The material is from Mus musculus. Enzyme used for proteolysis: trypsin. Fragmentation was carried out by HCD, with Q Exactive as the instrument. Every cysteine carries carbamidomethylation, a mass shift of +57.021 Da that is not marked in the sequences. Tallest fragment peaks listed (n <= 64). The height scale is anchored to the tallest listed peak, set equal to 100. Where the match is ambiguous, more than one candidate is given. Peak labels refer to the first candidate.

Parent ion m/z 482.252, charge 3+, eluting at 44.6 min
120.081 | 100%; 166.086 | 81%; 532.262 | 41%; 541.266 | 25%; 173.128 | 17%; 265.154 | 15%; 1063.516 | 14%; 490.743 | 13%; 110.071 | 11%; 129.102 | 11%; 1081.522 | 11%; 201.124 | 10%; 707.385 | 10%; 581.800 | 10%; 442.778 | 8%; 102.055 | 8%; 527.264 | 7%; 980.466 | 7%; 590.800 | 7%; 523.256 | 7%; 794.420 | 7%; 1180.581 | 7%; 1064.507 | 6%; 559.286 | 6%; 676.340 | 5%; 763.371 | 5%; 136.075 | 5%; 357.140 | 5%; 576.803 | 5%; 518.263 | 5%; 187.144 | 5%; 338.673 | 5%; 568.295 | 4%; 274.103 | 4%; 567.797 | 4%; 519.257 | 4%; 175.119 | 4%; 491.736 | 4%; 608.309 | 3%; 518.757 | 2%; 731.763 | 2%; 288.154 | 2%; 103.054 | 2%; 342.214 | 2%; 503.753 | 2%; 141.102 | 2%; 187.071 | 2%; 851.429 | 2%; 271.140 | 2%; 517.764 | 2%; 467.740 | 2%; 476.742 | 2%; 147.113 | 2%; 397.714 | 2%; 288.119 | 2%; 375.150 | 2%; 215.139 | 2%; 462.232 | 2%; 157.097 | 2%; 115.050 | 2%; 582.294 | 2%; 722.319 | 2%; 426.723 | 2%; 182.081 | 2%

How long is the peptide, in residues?
12 residues long.

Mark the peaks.
102.055 = imm. E, 110.071 = imm. H, 120.081 = imm. F, 166.086 = y1+, 173.128 = internal TV-CO, 187.071 = internal GE, 201.124 = internal TV, 265.154 = y2+, 274.103 = internal SGE, 288.119 = internal GET, 342.214 = b2+, 375.150 = internal SGET, 397.714 = b6++, 490.743 = b8++, 532.262 = b9-H2O++, 541.266 = b9++, 581.800 = b10-H2O++, 582.294 = b10-NH3++, 590.800 = b10++, 608.309 = b4+, 707.385 = b5+, 794.420 = b6+, 851.429 = b7+, 980.466 = b8+, 1063.516 = b9-H2O+, 1064.507 = b9-NH3+, 1081.522 = b9+, 1180.581 = b10+

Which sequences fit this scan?
1. VK[GG]HEVSGETVVF (confidence 0.99)

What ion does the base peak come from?
The identity of the m/z 120.081 peak is imm. F: the immonium ion of phenylalanine.

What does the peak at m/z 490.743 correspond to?
At m/z 490.743 the ion is b8++, which denotes the first 8 residues (VKHEVSGE), charge 2+.

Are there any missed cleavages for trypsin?
None.